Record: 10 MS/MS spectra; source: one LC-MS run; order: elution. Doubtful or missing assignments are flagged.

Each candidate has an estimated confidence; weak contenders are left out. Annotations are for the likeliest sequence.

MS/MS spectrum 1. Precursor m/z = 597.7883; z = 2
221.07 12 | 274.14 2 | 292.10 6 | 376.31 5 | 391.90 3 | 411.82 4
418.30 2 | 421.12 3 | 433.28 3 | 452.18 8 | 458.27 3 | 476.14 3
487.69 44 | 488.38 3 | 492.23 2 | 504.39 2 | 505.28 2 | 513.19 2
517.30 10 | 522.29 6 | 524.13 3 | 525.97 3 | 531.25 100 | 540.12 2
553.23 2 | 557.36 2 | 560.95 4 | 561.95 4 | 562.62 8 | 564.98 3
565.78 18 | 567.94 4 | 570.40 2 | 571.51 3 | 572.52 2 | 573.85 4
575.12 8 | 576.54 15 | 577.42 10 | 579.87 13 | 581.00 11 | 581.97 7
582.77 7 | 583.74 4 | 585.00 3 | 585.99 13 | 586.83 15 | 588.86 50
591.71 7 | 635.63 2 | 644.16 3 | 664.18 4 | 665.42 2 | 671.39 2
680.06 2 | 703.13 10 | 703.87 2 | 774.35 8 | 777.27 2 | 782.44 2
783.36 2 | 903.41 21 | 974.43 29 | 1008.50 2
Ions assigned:
531.25,b(3)
588.86,prec-H2O²⁺
974.43,b(8)
903.41,b(7)
221.07,y(2)
774.35,b(6)
292.10,y(3)
664.18,y(7)
421.12,y(4)
513.19,b(3)-H2O
492.23,y(5)
274.14,y(3)-H2O
418.30,b(2)
777.27,y(8)
Interpretation: (+229.16)-STLGDAEASD
Confidence in the match: 0.99
Alternatives: none close
Error: +0.5 ppm | Intensity explained: 45% | Backbone bonds with an ion: 6 of 9

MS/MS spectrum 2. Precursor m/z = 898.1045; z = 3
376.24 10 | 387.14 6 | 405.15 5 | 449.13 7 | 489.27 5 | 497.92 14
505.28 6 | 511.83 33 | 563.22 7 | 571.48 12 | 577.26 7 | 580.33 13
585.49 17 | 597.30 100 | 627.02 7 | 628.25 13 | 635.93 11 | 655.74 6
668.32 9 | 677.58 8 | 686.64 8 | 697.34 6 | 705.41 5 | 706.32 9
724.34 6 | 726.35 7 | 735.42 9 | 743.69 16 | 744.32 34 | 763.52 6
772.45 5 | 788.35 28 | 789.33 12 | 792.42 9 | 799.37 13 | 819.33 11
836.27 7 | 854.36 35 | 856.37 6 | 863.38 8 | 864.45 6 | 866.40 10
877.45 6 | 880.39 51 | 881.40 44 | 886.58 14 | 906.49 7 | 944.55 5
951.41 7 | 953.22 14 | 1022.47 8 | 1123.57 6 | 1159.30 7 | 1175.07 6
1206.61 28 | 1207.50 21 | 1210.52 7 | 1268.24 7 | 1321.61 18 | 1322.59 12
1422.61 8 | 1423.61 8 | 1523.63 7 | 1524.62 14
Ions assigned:
597.30,y(14)-H2O³⁺
744.32,b(11)²⁺
511.83,b(7)²⁺
1206.61,y(9)
788.35,b(5)
1207.50,y(9) iso1
1321.61,y(10)
585.49,b(8)²⁺
953.22,y(15)²⁺
628.25,b(4)
1322.59,y(10) iso1
789.33,b(5) iso1
635.93,b(9)²⁺ or y(15)³⁺
376.24,y(1)
792.42,y(5)
677.58,b(10)-H2O²⁺
686.64,b(10)²⁺
1423.61,y(11) iso1
1022.47,b(7)
1422.61,y(11)
1523.63,y(12)
951.41,b(15)²⁺
906.49,y(6)
505.28,y(2)
763.52,b(12)-H2O²⁺
772.45,b(12)²⁺
705.41,y(4)
Interpretation: (+229.16)-DSPVC(+57.02)PHFTTN(+0.98)GNENSSIEK(+229.16)
Confidence in the match: 0.95
Alternatives: none close
Error: +2.4 ppm | Intensity explained: 52% | Backbone bonds with an ion: 13 of 19

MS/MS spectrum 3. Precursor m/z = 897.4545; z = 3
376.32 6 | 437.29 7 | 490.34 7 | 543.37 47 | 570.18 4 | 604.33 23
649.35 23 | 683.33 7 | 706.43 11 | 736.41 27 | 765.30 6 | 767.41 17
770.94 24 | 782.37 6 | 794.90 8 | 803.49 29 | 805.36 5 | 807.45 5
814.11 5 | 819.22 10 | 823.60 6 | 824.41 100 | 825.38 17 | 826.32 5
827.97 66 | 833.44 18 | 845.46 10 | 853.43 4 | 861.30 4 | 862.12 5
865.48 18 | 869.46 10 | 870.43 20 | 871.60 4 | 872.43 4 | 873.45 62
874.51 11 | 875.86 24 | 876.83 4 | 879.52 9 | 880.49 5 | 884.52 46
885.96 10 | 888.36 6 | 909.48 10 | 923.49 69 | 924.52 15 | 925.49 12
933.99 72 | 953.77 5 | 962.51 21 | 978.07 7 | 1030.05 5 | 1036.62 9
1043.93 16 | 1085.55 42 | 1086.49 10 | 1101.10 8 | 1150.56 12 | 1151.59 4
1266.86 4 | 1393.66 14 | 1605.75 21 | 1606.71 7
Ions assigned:
824.41,y(5)
933.99,b(14)²⁺
923.49,y(6)
827.97,b(12)²⁺
873.45,b(5)
543.37,b(7)²⁺
884.52,b(13)²⁺
1085.55,b(7)
803.49,y(12)²⁺
736.41,b(4)
875.86,b(13)-NH3²⁺ or b(13)-H2O²⁺
770.94,b(11)²⁺
604.33,y(3)
649.35,b(9)²⁺
1605.75,y(12)
962.51,b(15)²⁺
825.38,y(5) iso1
767.41,y(4)
1043.93,b(16)²⁺
924.52,y(6) iso1
1393.66,y(10)
1150.56,y(8)
874.51,b(5) iso1
706.43,b(10)²⁺
845.46,a(5)
1086.49,b(7) iso1
909.48,y(14)²⁺
1036.62,y(7)
794.90,y(12)-NH3²⁺ or y(12)-H2O²⁺
1101.10,b(17)²⁺
437.29,b(5)²⁺
978.07,y(15)²⁺
490.34,y(2)
1606.71,y(12) iso1
376.32,y(1)
807.45,y(5)-NH3
1151.59,y(8) iso1
Interpretation: (+229.16)-YLTEHPDPN(+0.98)NENIVGYNNK(+229.16)
Confidence in the match: 0.95
Alternatives: none close
Error: +1.0 ppm | Intensity explained: 82% | Backbone bonds with an ion: 13 of 18

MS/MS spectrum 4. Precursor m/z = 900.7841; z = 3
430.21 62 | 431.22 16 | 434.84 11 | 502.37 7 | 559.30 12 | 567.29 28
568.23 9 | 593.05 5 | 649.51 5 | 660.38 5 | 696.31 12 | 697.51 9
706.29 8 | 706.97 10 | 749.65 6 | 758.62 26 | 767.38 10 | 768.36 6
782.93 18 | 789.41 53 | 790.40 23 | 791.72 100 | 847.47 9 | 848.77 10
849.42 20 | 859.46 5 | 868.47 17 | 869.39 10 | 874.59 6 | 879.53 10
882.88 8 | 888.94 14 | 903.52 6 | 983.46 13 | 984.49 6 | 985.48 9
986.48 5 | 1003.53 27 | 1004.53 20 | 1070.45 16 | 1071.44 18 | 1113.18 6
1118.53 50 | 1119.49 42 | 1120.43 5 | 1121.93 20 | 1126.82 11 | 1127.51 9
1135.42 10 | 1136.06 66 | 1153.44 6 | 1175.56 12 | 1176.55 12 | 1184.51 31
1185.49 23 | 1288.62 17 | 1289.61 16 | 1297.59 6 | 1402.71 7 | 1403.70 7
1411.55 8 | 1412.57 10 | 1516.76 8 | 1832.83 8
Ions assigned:
791.72,y(15)²⁺
430.21,y(4)
789.41,b(5)
1118.53,b(8)
1119.49,b(8) iso1
1184.51,y(11)
567.29,y(5)
1003.53,b(7)
758.62,b(12)²⁺
1185.49,y(11) iso1
790.40,b(5) iso1
1004.53,b(7) iso1
1071.44,y(20)²⁺
1288.62,b(10)
868.47,y(8)
431.22,y(4) iso1
1289.61,b(10) iso1
1070.45,y(10)
983.46,y(9)
1175.56,b(9)
559.30,b(3)
696.31,y(6)
434.84,y(8)²⁺
848.77,y(16)²⁺
1135.42,y(21)²⁺ or b(19)²⁺
869.39,y(8) iso1
767.38,y(7)
568.23,y(5) iso1
985.48,b(7)-H2O
1411.55,y(13)
706.29,y(13)²⁺
1403.70,b(11) iso1
502.37,b(7)²⁺
1402.71,b(11)
984.49,y(9) iso1
1297.59,y(12)
768.36,y(7) iso1
649.51,y(12)²⁺
986.48,b(7)-H2O iso1
593.05,y(11)²⁺
660.38,b(4)
Interpretation: (+229.16)-SLETEITN(+0.98)GINLNSDTAEHPGTR with an M+1 precursor
Confidence in the match: 0.90
Alternatives: none close
Intensity explained: 73% | Backbone bonds with an ion: 16 of 22

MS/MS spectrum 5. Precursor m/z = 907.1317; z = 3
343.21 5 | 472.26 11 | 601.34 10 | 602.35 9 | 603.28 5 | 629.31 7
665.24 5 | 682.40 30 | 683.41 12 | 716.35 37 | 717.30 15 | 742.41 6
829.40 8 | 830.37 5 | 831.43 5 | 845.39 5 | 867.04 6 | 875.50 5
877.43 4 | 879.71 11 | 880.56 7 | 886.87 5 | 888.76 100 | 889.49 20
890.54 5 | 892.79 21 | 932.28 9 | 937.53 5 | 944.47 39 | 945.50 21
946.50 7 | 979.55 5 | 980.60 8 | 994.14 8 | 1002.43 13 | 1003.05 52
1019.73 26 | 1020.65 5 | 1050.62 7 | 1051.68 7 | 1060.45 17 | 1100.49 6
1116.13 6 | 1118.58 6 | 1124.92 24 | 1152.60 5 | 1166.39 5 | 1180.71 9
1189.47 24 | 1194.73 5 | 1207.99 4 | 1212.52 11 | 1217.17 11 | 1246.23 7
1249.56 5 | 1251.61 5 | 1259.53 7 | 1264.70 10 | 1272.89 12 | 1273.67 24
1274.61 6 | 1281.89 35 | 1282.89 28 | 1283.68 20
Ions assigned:
888.76,y(17)²⁺
944.47,b(6)
716.35,b(4)
682.40,y(6)
1019.73,b(17)²⁺
1189.47,y(22)²⁺
1124.92,y(21)²⁺
945.50,b(6) iso1
1060.45,y(20)²⁺
717.30,b(4) iso1
1002.43,y(19)²⁺
683.41,y(6) iso1
472.26,b(2)
601.34,b(3)
829.40,b(5)
1050.62,y(10)-NH3
1118.58,b(8)
1100.49,b(8)-H2O
1249.56,b(9)
979.55,y(9)-NH3
343.21,b(1)
830.37,b(5) iso1
Interpretation: (+229.16)-LEEDIN(+0.98)SSMTNSTAASRPPVTLR
Confidence in the match: 0.95
Alternatives: none close
Error: +1.3 ppm | Intensity explained: 49% | Backbone bonds with an ion: 9 of 22

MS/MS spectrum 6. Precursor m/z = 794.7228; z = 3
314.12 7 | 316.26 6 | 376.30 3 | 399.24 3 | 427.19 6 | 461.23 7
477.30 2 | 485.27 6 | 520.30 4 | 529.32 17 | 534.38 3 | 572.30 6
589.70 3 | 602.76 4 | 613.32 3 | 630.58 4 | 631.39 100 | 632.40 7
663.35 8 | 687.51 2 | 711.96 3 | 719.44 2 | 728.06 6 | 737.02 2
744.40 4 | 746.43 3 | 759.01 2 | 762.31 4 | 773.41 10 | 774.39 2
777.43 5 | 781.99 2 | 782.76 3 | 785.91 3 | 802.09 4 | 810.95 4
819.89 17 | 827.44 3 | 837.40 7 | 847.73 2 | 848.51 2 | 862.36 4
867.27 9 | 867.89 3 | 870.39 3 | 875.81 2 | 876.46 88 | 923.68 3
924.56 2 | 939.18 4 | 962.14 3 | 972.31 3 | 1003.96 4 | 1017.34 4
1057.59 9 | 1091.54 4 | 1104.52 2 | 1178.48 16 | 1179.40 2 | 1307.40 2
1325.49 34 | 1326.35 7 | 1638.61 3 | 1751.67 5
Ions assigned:
631.39,y(4)
876.46,b(14)²⁺
1325.49,b(10)
529.32,y(8)²⁺
819.89,b(13)²⁺
1178.48,b(9)
773.41,y(12)²⁺
867.27,y(14)²⁺ or b(14)-H2O²⁺
1057.59,y(8)
663.35,b(10)²⁺
837.40,b(6)
632.40,y(4) iso1
1326.35,b(10) iso1
1751.67,b(14)
762.31,b(12)²⁺
744.40,y(5)
1003.96,b(17)²⁺
810.95,b(13)-H2O²⁺
602.76,y(9)²⁺
376.30,y(1)
613.32,y(4)-H2O
589.70,b(9)²⁺
1638.61,b(13)
534.38,y(3)
711.96,b(11)²⁺
1179.40,b(9) iso1
Interpretation: (+229.16)-S(+27.99)C(+57.02)GSSTPDEFPTDIPGTK(+229.16)
Confidence in the match: 0.50
Alternatives: (+229.16)-SC(+57.02)GS(+27.99)STPDEFPTDIPGTK(+229.16) - 0.25; (+229.16)-SC(+57.02)GSS(+27.99)TPDEFPTDIPGTK(+229.16) - 0.10
The fragments leave the site open.

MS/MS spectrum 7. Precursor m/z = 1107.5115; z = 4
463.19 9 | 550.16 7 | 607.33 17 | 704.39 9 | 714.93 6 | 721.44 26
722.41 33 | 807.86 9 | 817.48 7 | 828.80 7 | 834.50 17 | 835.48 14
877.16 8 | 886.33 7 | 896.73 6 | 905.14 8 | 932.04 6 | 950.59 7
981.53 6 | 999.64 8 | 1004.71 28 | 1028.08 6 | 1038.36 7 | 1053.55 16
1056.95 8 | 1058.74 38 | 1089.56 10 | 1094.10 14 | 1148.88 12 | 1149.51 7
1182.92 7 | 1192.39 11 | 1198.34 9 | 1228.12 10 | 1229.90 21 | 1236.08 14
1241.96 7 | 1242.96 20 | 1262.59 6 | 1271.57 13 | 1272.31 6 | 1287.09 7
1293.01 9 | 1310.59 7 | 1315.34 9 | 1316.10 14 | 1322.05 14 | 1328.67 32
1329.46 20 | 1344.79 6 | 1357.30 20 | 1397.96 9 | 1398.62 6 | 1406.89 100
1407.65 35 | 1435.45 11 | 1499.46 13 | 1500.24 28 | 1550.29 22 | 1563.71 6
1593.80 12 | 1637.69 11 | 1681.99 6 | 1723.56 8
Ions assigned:
1406.89,b(23)²⁺
1328.67,b(21)²⁺
721.44,y(5)
1550.29,b(26)²⁺
1357.30,b(22)²⁺
607.33,y(4)
834.50,y(6)
1271.57,b(20)²⁺
1593.80,b(27)²⁺
1435.45,b(24)²⁺
1637.69,b(28)²⁺
1228.12,b(19)²⁺
807.86,y(14)²⁺
463.19,y(2)
704.39,y(5)-NH3
1723.56,b(30)²⁺
817.48,y(6)-NH3
1310.59,y(11)-NH3
981.53,y(7)
714.93,y(12)²⁺
1563.71,b(12)
1262.59,b(20)-H2O²⁺
Interpretation: (+229.16)-SQQVNNFTSNDVDMETDHYSNGVGETSSN(+0.98)GFLNGSSK(+229.16) with an M+1 precursor
Confidence in the match: 0.55
Alternatives: (+229.16)-SQQVNNFTSNDVDMETDHYSNGVGETSSNGFLNGSSK(+229.16) with an M+2 precursor - 0.20; (+229.16)-SQQVNNFTSNDVDMETDHYSN(+0.98)GVGETSSNGFLNGSSK(+229.16) with an M+1 precursor - 0.05; (+229.16)-SQQVNNFTSNDVDMETDHYSNGVGETSSNGFLN(+0.98)GSSK(+229.16) with an M+1 precursor - 0.05
Deamidation and a 13C precursor both add about 1 Da.

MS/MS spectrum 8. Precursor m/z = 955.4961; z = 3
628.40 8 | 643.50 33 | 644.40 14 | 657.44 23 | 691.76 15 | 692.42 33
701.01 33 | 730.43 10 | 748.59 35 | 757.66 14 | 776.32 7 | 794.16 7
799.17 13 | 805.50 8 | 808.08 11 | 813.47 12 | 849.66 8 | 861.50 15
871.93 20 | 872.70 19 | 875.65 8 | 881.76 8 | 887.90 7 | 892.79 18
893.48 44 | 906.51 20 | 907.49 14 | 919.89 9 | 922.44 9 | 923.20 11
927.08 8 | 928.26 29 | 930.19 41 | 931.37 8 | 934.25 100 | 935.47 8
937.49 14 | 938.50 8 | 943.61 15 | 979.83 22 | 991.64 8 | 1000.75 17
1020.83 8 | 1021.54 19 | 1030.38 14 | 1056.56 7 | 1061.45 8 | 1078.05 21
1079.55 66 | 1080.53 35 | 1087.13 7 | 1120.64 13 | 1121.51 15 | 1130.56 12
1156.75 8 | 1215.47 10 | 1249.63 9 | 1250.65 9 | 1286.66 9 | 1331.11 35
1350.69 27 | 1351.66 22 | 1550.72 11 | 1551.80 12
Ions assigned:
1079.55,b(8)
930.19,b(15)²⁺
1080.53,b(8) iso1
748.59,b(12)-H2O²⁺
701.01,b(11)²⁺
692.42,y(6)
1350.69,y(12)
657.44,b(10)²⁺
1351.66,y(12) iso1
979.83,b(16)²⁺
906.51,y(8)
757.66,b(12)²⁺
1030.38,b(17)²⁺
907.49,y(8) iso1
1120.64,y(10)
799.17,b(13)-H2O²⁺
1551.80,y(14) iso1
1130.56,b(19)²⁺
1550.72,y(14)
808.08,b(13)²⁺
1215.47,b(21)²⁺
1249.63,y(11)
849.66,b(6)
805.50,y(7)
1061.45,b(8)-H2O
1156.75,b(20)-H2O²⁺
776.32,y(14)²⁺
Interpretation: (+229.16)-SGLFTNTEPHSITEDVTISAVM(+15.99)LR with an M+1 precursor
Confidence in the match: 0.98
Alternatives: none close
Intensity explained: 46% | Backbone bonds with an ion: 13 of 23

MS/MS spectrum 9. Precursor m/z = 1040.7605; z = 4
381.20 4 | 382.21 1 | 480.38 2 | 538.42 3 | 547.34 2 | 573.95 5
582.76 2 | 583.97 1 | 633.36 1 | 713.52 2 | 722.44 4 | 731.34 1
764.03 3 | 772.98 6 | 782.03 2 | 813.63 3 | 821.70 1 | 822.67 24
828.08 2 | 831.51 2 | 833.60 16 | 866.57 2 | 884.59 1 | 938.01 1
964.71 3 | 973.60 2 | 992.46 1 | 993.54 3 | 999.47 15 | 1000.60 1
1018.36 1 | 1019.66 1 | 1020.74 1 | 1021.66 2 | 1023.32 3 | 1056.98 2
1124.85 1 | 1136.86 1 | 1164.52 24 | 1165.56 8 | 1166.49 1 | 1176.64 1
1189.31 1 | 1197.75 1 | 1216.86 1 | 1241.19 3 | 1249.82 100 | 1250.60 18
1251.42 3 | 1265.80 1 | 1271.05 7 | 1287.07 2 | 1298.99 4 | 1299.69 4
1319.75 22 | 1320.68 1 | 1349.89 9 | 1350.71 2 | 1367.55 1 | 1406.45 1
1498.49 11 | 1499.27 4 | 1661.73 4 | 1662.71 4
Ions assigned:
1249.82,y(19)²⁺
1164.52,b(9)
833.60,y(5)
999.47,y(24)³⁺
1498.49,y(24)²⁺
1349.89,y(21)²⁺
1165.56,b(9) iso1
1661.73,b(14)
1662.71,b(14) iso1
1298.99,y(20)²⁺
964.71,y(14)²⁺
764.03,y(11)²⁺
713.52,y(10)²⁺
Interpretation: (+229.16)-ANESC(+57.02)SNTAPSLTVPEC(+57.02)AIC(+57.02)LQTC(+57.02)VHPVSLPC(+57.02)K(+229.16) with an M+1 precursor
Confidence in the match: 0.99
Alternatives: none close
Intensity explained: 55% | Backbone bonds with an ion: 8 of 32

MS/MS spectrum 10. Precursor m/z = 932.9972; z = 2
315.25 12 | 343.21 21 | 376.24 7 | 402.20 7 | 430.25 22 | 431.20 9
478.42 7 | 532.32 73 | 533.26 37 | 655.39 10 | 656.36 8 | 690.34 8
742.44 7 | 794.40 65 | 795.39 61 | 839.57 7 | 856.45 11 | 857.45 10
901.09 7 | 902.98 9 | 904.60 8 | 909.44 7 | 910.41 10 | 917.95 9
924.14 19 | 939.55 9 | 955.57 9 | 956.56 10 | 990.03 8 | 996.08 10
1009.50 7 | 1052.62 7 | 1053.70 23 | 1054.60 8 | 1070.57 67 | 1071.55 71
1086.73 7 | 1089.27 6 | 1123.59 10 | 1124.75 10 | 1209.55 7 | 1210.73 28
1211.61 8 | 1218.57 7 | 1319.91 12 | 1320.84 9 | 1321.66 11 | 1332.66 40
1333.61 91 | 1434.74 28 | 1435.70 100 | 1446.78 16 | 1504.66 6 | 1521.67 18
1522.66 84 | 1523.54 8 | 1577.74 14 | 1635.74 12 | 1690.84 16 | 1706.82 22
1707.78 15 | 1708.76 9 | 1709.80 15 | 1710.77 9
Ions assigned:
1435.70,y(12)
1333.61,b(10)
1522.66,y(13)
532.32,y(4)
1071.55,b(8)
794.40,y(6)
1210.73,y(10)
430.25,b(2)
343.21,b(1)
924.14,prec-H2O²⁺
1446.78,b(11)
1690.84,b(13)
1577.74,b(12)
315.25,a(1)
1321.66,y(11)-NH3
655.39,b(4)
1123.59,y(9)
956.56,b(7)
857.45,b(6)
939.55,b(7)-NH3
431.20,b(2) iso1
1211.61,y(10) iso1
1523.54,y(13) iso1
839.57,b(6)-H2O
1218.57,b(9)
742.44,b(5)
909.44,y(7)
1504.66,y(13)-H2O
Interpretation: (+229.16)-ISPQSN(+0.98)VDFDLMLR
Confidence in the match: 0.90
Alternatives: none close
Error: +10.5 ppm | Intensity explained: 58% | Backbone bonds with an ion: 12 of 13

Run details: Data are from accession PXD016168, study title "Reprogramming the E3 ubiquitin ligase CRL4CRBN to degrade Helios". The sample under study is from Homo sapiens. Recorded for this sample: run type: fraction series; strain: Jurkat; material: cells; health: T-cell acute lymphoblastic leukemia cell line; time: 4 hours; tmt channels: vehicle (DMSO) x3, ALV1 1 µM, ALV2 1 µM; fraction: 5. Digestion was done with trypsin. Acquisition details: instrument Orbitrap Fusion Lumos, fragmentation CID. MS2 resolution: low (0.5 m/z tolerance).